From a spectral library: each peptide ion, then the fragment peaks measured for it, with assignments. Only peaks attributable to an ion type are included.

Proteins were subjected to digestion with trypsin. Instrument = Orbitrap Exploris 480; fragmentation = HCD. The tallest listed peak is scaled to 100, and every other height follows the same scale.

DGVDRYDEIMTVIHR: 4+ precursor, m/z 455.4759
110.071 (int. 54) <imm H>
136.076 (int. 53) <imm Y>
145.061 (int. 30) <a2>
173.056 (int. 20) <b2>
175.119 (int. 84) <y1>
312.178 (int. 38) <y2>
425.262 (int. 90) <y3>
524.330 (int. 56) <y4>
550.225 (int. 34) <internal DRYD>
625.383 (int. 100) <y5>
756.418 (int. 56) <y6>
950.389 (int. 26) <b8>
Probability: 0.99

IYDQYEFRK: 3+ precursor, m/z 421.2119
120.081 (int. 6) <imm F>
129.102 (int. 11) <y1-H2O>
130.086 (int. 4) <y1-NH3>
136.076 (int. 100) <imm Y>
147.113 (int. 8) <y1>
244.093 (int. 13) <internal DQ>
249.160 (int. 12) <a2>
251.103 (int. 12) <internal YD-CO>
279.098 (int. 11) <internal YD>
303.215 (int. 5) <y2>
407.156 (int. 7) <internal YDQ>
426.722 (int. 10) <y6-H2O^2+>
427.215 (int. 25) <y6-NH3^2+>
435.726 (int. 6) <y6^2+>
450.282 (int. 22) <y3>
493.240 (int. 11) <y7^2+>
561.314 (int. 4) <y4-H2O>
574.772 (int. 8) <y8^2+>
579.325 (int. 24) <y4>
742.390 (int. 41) <y5>
853.420 (int. 11) <y6-NH3>
870.446 (int. 17) <y6>
968.448 (int. 4) <y7-NH3>
985.474 (int. 18) <y7>
Probability: 0.99

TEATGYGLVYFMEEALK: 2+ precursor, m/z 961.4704
120.081 (int. 33) <imm F>
129.102 (int. 27) <y1-H2O>
136.076 (int. 53) <imm Y>
147.113 (int. 24) <y1>
173.092 (int. 18) <internal AT>
203.103 (int. 52) <a2>
231.098 (int. 100) <b2>
302.135 (int. 42) <b3>
331.234 (int. 15) <y3>
442.195 (int. 16) <b5-H2O>
460.277 (int. 21) <y4>
589.319 (int. 21) <y5>
720.360 (int. 26) <y6>
867.428 (int. 37) <y7>
1030.492 (int. 85) <y8>
1129.560 (int. 52) <y9>
1242.646 (int. 16) <y10>
1299.665 (int. 71) <y11>
1462.727 (int. 19) <y12>
1519.752 (int. 25) <y13>
Probability: 0.99

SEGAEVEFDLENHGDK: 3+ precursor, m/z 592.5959
110.071 (int. 28) <imm H>
120.081 (int. 25) <imm F>
129.066 (int. 33) <internal GA>
129.102 (int. 19) <y1-H2O>
147.113 (int. 12) <y1>
189.087 (int. 100) <a2>
201.087 (int. 12) <internal AE>
201.123 (int. 24) <internal EV-CO>
217.082 (int. 47) <b2>
229.119 (int. 17) <internal EV>
258.109 (int. 41) <internal EGA>
274.104 (int. 22) <b3>
319.161 (int. 11) <y3>
357.177 (int. 10) <internal LEN>
456.220 (int. 17) <y4>
537.745 (int. 10) <y9^2+>
570.263 (int. 19) <y5>
602.268 (int. 9) <y10^2+>
699.305 (int. 21) <y6>
812.389 (int. 25) <y7>
927.415 (int. 34) <y8>
1074.484 (int. 43) <y9>
1185.516 (int. 10) <y10-H2O>
1186.513 (int. 10) <y10-H2O 13C>
1203.527 (int. 34) <y10>
1302.595 (int. 10) <y11>
Probability: 0.99

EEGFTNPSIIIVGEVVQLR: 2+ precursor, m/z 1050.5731
120.081 (int. 28) <imm F>
175.119 (int. 8) <y1>
216.098 (int. 5) <internal TN>
241.082 (int. 7) <b2-H2O>
259.093 (int. 5) <b2>
280.166 (int. 4) <internal PSI-H2O>
288.135 (int. 7) <internal GFT-H2O>
288.203 (int. 4) <y2>
298.104 (int. 7) <b3-H2O>
298.176 (int. 6) <internal PSI>
306.145 (int. 4) <internal GFT>
316.113 (int. 8) <b3>
411.260 (int. 7) <internal PSII>
416.262 (int. 7) <y3>
435.187 (int. 8) <internal EGFT>
445.171 (int. 8) <b4-H2O>
515.330 (int. 7) <y4>
524.344 (int. 4) <internal PSIII>
546.219 (int. 12) <b5-H2O>
614.398 (int. 10) <y5>
660.262 (int. 9) <b6-H2O>
661.248 (int. 6) <b6-NH3>
678.272 (int. 6) <b6>
743.441 (int. 5) <y6>
800.462 (int. 50) <y7>
899.530 (int. 39) <y8>
1012.614 (int. 50) <y9>
1125.698 (int. 68) <y10>
1238.782 (int. 16) <y11>
1325.814 (int. 13) <y12>
1422.867 (int. 100) <y13>
1536.910 (int. 17) <y14>
1637.957 (int. 10) <y15>
Probability: 0.99